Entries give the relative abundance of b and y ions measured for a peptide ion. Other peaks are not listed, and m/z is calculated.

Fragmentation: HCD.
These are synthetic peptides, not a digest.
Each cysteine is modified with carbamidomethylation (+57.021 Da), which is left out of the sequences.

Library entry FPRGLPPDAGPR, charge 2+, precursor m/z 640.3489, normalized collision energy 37
175.119 (214) "y1", 245.128 (31) "b2", 272.172 (53) "y2", 400.230 (1000) "y4", 401.230 (196) "b3", 440.737 (37) "b8++",
518.288 (54) "y10++", 566.815 (36) "y11++", 571.335 (93) "b5", 709.363 (344) "y7", 879.468 (158) "y9", 880.468 (614) "b8",
951.505 (54) "b9", 1008.526 (109) "b10", 1035.569 (46) "y10"

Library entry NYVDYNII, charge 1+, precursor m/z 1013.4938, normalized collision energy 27
278.114 (1000) "b2", 377.182 (433) "b3", 492.209 (930) "b4", 882.399 (585) "b7"

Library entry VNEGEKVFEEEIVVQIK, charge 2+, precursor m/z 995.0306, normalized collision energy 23
260.197 (193) "y2", 388.255 (649) "y3", 487.324 (535) "y4", 529.225 (185) "b5", 586.392 (197) "y5", 657.320 (223) "b6",
702.338 (364) "b12++", 730.922 (140) "y12++", 751.872 (554) "b13++", 756.389 (1000) "b7", 801.406 (182) "b14++", 823.954 (653) "y14++",
865.436 (646) "b15++", 888.475 (479) "y15++", 903.457 (195) "b8", 921.978 (179) "b16++", 957.562 (154) "y8", 1086.604 (362) "y9",
1233.672 (830) "y10", 1290.585 (173) "b11", 1332.741 (490) "y11", 1403.669 (171) "b12", 1502.737 (505) "b13"

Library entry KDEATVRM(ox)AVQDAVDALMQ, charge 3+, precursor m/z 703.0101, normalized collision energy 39
147.076 (1000) "y1", 244.129 (95) "b2", 278.117 (161) "y2", 391.201 (40) "y3", 559.287 (32) "b10++", 623.316 (28) "b11++",
644.325 (45) "b6", 680.830 (108) "b12++", 716.348 (91) "b13++", 765.883 (52) "b14++", 823.396 (81) "b15++", 1117.567 (45) "b10"

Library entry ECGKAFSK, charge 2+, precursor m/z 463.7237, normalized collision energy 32
147.113 (689) "y1", 234.145 (479) "y2", 319.187 (177) "y6++", 381.213 (301) "y3", 399.202 (289) "y7++", 452.250 (578) "y4",
637.367 (1000) "y6", 693.302 (168) "b6"

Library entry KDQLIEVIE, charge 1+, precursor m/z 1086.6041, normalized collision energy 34
148.060 (19) "y1", 244.129 (497) "b2", 360.213 (18) "y3", 372.188 (354) "b3", 485.272 (686) "b4", 489.255 (24) "y4",
598.356 (794) "b5", 727.398 (722) "b6", 826.467 (1000) "b7", 939.551 (364) "b8"

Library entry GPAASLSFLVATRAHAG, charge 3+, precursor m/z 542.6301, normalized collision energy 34
147.076 (65) "y2", 155.081 (794) "b2", 226.119 (632) "b3", 284.135 (64) "y3", 297.156 (129) "b4", 342.183 (50) "y7++",
391.717 (87) "y8++", 448.259 (104) "y9++", 511.274 (72) "y5", 521.793 (88) "y10++", 565.309 (233) "y11++", 612.321 (301) "y6",
621.851 (108) "y12++", 636.359 (66) "b13++", 665.367 (230) "y13++", 683.358 (1000) "y7", 700.886 (179) "y14++", 736.404 (192) "y15++",
782.427 (958) "y8", 895.511 (494) "y9", 1042.579 (257) "y10", 1129.611 (349) "y11"

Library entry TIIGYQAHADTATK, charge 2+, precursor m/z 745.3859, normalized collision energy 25
147.113 (42) "y1", 215.139 (306) "b2", 248.160 (59) "y2", 319.198 (24) "y3", 328.223 (50) "b3", 385.245 (49) "b4",
420.245 (96) "y4", 471.736 (9) "y9++", 535.272 (43) "y5", 548.308 (32) "b5", 553.267 (63) "y10++", 581.778 (278) "y11++",
606.309 (100) "y6", 638.320 (1000) "y12++", 676.366 (27) "b6", 694.862 (60) "y13++", 743.368 (151) "y7", 747.404 (26) "b7",
814.405 (183) "y8", 884.462 (44) "b8", 942.464 (182) "y9", 955.500 (29) "b9", 1070.526 (90) "b10", 1105.527 (98) "y10",
1162.549 (402) "y11", 1171.574 (17) "b11", 1242.611 (48) "b12", 1275.633 (249) "y12", 1343.659 (40) "b13"